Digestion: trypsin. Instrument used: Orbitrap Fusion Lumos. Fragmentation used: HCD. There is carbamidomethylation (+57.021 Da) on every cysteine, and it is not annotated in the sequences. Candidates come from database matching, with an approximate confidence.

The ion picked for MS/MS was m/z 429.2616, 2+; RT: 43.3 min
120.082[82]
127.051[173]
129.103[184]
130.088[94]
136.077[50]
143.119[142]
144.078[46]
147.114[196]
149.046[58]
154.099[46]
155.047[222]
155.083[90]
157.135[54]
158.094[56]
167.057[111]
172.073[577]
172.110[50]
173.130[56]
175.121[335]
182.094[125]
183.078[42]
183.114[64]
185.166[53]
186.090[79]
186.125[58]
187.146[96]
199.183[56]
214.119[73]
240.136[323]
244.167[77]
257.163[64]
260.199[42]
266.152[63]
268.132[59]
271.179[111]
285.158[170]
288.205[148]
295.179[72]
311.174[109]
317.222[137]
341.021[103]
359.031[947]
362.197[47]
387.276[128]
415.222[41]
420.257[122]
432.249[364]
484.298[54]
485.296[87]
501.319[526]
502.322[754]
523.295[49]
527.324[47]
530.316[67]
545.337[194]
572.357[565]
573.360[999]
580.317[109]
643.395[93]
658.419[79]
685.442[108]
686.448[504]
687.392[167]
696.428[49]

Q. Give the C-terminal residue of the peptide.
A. Lysine, written K.

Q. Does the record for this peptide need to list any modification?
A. Yes, as follows: deamidation on N5.

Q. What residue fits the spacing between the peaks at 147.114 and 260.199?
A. The gap amounts to 113.085; the matching residue is leucine or isoleucine (L/I) at residue mass 113.084.

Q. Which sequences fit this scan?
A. QAIIN[Deamidated]GIK (prob. 99%)

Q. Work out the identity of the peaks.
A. 147.114 is y(1), 260.199 is y(2), 317.222 is y(3), 432.249 is y(4), 545.337 is y(5), 658.419 is y(6), 129.103 is y(1)-H2O, 130.088 is y(1)-NH3, 415.222 is y(4)-NH3, 182.094 is b(2)-H2O, 183.078 is b(2)-NH3, 295.179 is b(3)-H2O, 523.295 is b(5)-H2O, 580.317 is b(6)-H2O, 172.110 is a(2), 420.257 is parent-H2O^2